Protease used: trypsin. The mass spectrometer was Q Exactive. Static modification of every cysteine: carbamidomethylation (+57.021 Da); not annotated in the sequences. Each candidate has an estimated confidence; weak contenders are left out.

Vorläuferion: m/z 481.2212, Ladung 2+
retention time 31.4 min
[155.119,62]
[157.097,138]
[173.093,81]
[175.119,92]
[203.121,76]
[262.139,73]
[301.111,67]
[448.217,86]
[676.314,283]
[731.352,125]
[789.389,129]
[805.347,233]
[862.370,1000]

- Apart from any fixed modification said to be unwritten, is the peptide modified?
  Modifications to report: none.

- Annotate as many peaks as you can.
  262.139 -> y2, 448.217 -> y3, 805.347 -> y7, 862.370 -> y8, 157.097 -> b2

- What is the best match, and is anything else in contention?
  VGGGENWDK [almost certain, 99%]

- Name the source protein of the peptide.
  FAD-binding PCMH-type domain-containing protein (THAPSDRAFT_bd1810, B8LE89, Thalassiosira pseudonana), residues 236 to 244.

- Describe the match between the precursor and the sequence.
  The m/z calculates to 481.2223, so the error is -2.4 ppm.

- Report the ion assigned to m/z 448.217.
  The peak at m/z 448.217 is y3: the last 3 residues (WDK), charge 1+.

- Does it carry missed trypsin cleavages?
  No, none.